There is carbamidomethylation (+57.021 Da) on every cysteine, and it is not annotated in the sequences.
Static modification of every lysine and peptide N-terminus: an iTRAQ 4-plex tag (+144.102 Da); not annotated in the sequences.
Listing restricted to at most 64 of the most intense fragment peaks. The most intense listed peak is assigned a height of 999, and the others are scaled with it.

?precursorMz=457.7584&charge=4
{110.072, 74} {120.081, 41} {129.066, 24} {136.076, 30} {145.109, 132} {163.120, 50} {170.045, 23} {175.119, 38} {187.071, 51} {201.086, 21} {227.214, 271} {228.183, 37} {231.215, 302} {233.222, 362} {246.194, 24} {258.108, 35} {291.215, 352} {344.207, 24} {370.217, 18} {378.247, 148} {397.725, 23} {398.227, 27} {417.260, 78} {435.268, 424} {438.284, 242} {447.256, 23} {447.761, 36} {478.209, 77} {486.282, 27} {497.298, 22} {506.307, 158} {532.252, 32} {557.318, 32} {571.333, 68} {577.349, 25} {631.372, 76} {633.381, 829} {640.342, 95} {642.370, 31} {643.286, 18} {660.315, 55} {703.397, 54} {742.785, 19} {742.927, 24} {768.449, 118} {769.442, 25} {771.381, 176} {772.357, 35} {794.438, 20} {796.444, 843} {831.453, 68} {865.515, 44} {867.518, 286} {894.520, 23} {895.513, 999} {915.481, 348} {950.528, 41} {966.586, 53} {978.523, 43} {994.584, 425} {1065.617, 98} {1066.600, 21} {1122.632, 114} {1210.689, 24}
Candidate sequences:
#1 KTDYVVAGEAAGSK (confidence 0.99)
PTMs: only the fixed ones; Theoretical neutral mass: 1827.0103 Da; Mass error: -3.2 ppm; Explained intensity: 63%; Bond coverage: 11 of 13; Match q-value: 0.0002; Taxon: Neisseria gonorrhoeae; Observed mass: 1827.004 Da
Assignments:
{110.072, 74}(?) {120.081, 41}(?) {129.066, 24}(int AG) {136.076, 30}(Y immonium) {145.109, 132}(cleaved tag) {163.120, 50}(?) {170.045, 23}(?) {175.119, 38}(?) {187.071, 51}(int GE) {201.086, 21}(int EA) {227.214, 271}(?) {228.183, 37}(?) {231.215, 302}(?) {233.222, 362}(?) {246.194, 24}(?) {258.108, 35}(int AGE) {291.215, 352}(y1) {344.207, 24}(?) {370.217, 18}(?) {378.247, 148}(y2) {397.725, 23}(?) {398.227, 27}(?) {417.260, 78}(y3-H2O) {435.268, 424}(y3) {438.284, 242}(?) {447.256, 23}(?) {447.761, 36}(?) {478.209, 77}(?) {486.282, 27}(?) {497.298, 22}(?) {506.307, 158}(y4) {532.252, 32}(?) {557.318, 32}(?) {571.333, 68}(?) {577.349, 25}(y5) {631.372, 76}(?) {633.381, 829}(b3) {640.342, 95}(?) {642.370, 31}(?) {643.286, 18}(?) {660.315, 55}(?) {703.397, 54}(?) {742.785, 19}(?) {742.927, 24}(?) {768.449, 118}(a4) {769.442, 25}(?) {771.381, 176}(?) {772.357, 35}(?) {794.438, 20}(?) {796.444, 843}(b4) {831.453, 68}(?) {865.515, 44}(?) {867.518, 286}(a5) {894.520, 23}(?) {895.513, 999}(b5) {915.481, 348}(?) {950.528, 41}(?) {966.586, 53}(a6) {978.523, 43}(?) {994.584, 425}(b6) {1065.617, 98}(b7) {1066.600, 21}(?) {1122.632, 114}(b8) {1210.689, 24}(?)

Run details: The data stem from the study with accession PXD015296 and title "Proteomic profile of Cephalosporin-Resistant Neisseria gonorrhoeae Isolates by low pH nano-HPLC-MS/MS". The sample derives from Neisseria gonorrhoeae. Conditions of this sample: material: cells; medium: GC agar; time: 20 h growth; extract: whole-cell lysate, tryptic peptides; itraq channels: reference strain ATCC 49226 (114) and three cephalosporin-resistant clinical isolates (115, 116, 117). Protease used: trypsin. MS/MS acquired on Q Exactive.